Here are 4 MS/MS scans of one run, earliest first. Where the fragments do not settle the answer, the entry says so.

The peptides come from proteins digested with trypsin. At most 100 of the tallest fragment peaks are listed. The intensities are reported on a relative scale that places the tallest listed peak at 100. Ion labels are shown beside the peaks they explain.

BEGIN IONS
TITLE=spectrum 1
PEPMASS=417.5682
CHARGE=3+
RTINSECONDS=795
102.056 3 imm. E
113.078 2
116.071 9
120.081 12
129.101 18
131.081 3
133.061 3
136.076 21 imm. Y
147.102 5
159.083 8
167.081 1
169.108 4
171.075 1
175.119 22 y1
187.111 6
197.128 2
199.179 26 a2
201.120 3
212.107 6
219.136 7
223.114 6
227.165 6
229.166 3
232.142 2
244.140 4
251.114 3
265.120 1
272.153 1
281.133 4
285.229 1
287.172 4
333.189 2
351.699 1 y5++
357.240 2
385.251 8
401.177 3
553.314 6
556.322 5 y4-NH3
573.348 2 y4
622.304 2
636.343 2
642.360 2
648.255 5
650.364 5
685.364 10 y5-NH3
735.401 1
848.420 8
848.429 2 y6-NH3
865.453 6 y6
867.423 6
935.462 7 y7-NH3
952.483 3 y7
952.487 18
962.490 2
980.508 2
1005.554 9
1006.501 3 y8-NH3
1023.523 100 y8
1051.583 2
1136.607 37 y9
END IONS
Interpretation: IIASYEELRR via the M+1 peak
ID confidence: 99%
Next best: none in contention
PTMs: none
Theoretical neutral mass: 1248.6826 Da
Residues the ladder does not order: E7-R9

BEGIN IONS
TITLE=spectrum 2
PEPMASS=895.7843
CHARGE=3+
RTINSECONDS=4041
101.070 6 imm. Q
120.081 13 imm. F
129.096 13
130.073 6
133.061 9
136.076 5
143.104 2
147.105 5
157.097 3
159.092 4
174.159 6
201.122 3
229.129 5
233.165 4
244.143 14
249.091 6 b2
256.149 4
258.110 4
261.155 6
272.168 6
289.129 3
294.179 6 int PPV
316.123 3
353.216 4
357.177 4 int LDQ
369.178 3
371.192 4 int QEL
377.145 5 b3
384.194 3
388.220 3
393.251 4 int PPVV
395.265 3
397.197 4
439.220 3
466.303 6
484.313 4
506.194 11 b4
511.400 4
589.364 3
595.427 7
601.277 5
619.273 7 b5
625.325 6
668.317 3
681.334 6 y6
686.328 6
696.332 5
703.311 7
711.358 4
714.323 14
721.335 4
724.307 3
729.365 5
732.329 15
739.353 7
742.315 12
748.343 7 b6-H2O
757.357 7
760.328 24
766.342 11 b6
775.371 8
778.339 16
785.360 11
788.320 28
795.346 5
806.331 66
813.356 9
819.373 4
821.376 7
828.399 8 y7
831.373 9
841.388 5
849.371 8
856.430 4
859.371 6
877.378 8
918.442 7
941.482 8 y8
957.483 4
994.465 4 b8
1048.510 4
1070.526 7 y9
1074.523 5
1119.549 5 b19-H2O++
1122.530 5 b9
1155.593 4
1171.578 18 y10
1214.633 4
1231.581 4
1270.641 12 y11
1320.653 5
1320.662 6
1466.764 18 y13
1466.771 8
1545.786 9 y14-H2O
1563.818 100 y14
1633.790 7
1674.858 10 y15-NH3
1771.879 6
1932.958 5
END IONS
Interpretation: M(+15.99)TQELFLDQPPVVTELFNHDAPK
ID confidence: 99%
Next best: none in contention
PTMs: oxidation on M1
Theoretical neutral mass: 2684.3156 Da
Precursor mass error: +5.8 ppm
Residues the ladder does not order: M1-T2, L7-D8, P11-V12, N18-K23

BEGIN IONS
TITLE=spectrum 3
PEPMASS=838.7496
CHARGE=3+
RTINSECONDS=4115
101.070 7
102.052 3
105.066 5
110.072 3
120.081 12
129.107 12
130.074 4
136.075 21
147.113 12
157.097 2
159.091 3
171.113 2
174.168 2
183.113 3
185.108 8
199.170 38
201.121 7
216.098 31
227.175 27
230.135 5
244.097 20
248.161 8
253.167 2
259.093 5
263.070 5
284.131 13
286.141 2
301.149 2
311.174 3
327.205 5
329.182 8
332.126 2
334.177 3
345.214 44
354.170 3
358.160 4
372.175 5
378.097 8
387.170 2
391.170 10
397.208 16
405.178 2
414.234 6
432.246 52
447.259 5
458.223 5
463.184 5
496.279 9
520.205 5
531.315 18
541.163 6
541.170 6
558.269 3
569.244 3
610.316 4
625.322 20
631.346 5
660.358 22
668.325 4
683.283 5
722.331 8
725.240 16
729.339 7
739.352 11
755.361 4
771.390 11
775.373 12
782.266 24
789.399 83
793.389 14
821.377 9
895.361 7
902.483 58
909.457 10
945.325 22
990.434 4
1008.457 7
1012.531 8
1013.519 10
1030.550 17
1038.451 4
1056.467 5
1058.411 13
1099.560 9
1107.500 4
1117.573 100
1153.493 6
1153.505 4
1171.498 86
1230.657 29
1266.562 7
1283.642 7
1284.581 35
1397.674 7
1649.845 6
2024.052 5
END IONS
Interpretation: unidentified

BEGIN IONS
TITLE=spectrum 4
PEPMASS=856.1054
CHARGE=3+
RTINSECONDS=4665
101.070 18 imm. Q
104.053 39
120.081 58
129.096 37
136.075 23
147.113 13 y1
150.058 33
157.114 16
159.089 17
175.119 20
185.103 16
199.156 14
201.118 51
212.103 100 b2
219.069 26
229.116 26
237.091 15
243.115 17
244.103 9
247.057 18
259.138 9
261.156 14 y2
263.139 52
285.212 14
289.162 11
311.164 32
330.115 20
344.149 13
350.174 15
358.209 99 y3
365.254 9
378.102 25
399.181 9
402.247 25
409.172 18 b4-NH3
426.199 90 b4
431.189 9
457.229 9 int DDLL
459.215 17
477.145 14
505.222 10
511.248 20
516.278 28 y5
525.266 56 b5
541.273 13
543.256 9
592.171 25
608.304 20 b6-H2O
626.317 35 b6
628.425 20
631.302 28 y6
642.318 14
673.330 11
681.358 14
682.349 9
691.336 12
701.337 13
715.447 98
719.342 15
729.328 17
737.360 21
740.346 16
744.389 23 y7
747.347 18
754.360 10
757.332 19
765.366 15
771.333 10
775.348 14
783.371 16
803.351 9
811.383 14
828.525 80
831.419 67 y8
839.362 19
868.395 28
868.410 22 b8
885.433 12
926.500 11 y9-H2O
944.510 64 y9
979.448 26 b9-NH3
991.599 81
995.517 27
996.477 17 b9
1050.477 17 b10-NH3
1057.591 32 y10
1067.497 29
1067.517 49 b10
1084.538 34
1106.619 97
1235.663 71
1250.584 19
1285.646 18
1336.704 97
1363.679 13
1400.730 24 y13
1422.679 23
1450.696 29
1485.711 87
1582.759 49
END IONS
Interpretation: (+26.02)-ANVDVTNQQAVDDLLLSLDGTPNK
ID confidence: 75%
Next best: none in contention